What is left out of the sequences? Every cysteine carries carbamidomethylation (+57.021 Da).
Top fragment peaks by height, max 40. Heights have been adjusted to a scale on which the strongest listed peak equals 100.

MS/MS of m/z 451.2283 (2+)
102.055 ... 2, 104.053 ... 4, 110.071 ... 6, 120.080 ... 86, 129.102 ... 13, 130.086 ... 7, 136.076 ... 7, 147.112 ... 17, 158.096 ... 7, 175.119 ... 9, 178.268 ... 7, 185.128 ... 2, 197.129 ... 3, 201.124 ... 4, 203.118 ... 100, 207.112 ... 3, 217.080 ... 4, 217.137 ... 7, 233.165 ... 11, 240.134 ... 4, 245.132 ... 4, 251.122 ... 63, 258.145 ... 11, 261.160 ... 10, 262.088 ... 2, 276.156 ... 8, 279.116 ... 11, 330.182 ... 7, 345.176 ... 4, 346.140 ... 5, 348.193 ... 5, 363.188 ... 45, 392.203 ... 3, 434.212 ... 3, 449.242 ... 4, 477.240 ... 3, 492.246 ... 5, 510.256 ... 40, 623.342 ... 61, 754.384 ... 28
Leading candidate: FMLFSEK
Confidence: 99%
Other contenders: none
Modifications: none
Formula: C43H64N8O11S
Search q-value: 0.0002
Ions assigned: 120.080 immonium F, 251.122 a2, 623.342 y5, 363.188 y3, 510.256 y4, 754.384 y6, 147.112 y1, 129.102 y1-H2O, 258.145 y2-H2O, 279.116 b2, 233.165 internal LF-CO, 261.160 internal LF, 276.156 y2, 130.086 y1-NH3, 217.137 internal ML-CO, 330.182 internal LFS-H2O, 348.193 internal LFS, 492.246 y4-H2O, 245.132 internal ML, 104.053 immonium M, 345.176 y3-H2O, 392.203 b3, 102.055 immonium E

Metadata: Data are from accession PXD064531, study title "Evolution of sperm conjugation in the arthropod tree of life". Experimental condition: organism: Cuerna striata; material: spermatostyles (pooled from several males); extract: SDS-PAGE gel slice, in-gel tryptic digest; fraction: gel slice 3. Digest: trypsin. For these measurements the instrument was Orbitrap Fusion Lumos.